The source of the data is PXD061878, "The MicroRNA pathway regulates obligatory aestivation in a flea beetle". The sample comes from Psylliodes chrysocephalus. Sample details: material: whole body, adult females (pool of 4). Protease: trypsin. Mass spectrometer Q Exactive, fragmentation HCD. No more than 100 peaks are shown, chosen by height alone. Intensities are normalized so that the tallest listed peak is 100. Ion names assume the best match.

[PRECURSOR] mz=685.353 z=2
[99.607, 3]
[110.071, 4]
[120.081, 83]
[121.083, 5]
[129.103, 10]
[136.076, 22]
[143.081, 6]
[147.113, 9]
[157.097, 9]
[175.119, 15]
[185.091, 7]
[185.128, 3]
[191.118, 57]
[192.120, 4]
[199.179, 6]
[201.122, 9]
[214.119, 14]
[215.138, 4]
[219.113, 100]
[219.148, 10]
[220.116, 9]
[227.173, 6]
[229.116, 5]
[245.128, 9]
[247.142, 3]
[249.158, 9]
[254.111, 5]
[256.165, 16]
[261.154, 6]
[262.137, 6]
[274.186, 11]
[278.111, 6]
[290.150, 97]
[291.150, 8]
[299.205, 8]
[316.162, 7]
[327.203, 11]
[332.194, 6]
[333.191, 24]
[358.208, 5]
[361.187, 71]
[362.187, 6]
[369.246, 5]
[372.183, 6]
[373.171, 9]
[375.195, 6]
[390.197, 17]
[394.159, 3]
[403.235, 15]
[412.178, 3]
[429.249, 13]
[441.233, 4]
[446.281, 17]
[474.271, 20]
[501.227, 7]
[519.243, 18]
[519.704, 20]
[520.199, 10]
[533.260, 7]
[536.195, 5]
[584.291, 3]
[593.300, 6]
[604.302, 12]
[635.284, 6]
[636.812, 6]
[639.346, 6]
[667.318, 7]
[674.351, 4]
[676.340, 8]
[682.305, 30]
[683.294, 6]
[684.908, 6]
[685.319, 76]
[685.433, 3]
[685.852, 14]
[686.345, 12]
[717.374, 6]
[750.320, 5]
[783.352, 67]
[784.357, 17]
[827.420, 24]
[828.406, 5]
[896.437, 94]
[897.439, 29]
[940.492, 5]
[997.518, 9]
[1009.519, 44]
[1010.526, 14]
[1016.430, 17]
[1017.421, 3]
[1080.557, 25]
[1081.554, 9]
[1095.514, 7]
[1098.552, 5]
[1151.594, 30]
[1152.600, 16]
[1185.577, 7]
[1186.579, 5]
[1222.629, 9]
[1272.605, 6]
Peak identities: 219.113: b2 | 290.150: b3 | 896.437: y7 | 120.081: immonium F | 361.187: b4 | 783.352: y6 | 191.118: a2 | 1009.519: y8 | 1151.594: y10 | 682.305: y5 | 897.439: y7 iso1 | 1080.557: y9 | 333.191: a4 | 136.076: immonium Y | 474.271: b5 | 519.243: y4 | 390.197: y3 | 784.357: y6 iso1 | 256.165: int. AAI | 1152.600: y10 iso1 | 1010.526: y8 iso1 | 214.119: int. AAA | 327.203: int. AAAI | 129.103: y1-H2O | 220.116: b2 iso1 | 147.113: y1 | 373.171: y3-NH3 | 1081.554: y9 iso1 | 1222.629: y11 | 291.150: b3 iso1 | 501.227: y4-H2O | 362.187: b4 iso1 | 143.081: int. AA | 262.137: y2 | 199.179: int. II-CO | 227.173: int. II | 121.083: immonium F iso1 | 369.246: int. AAII | 536.195: int. YEQD | 215.138: int. IT | 192.120: a2 iso1 | 185.128: int. AI | 394.159: int. TYE
Hits:
* FAAAIITYEQDK: secure
Modifications: none | Cleavages seen: 11 of 11 | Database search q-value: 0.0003 | From protein: Trans-1,2-dihydrobenzene-1,2-diol dehydrogenase (PSYICH_LOCUS4886, A0A9P0CIA7) | Organism: Psylliodes chrysocephalus | Precursor neutral mass: 1368.691 Da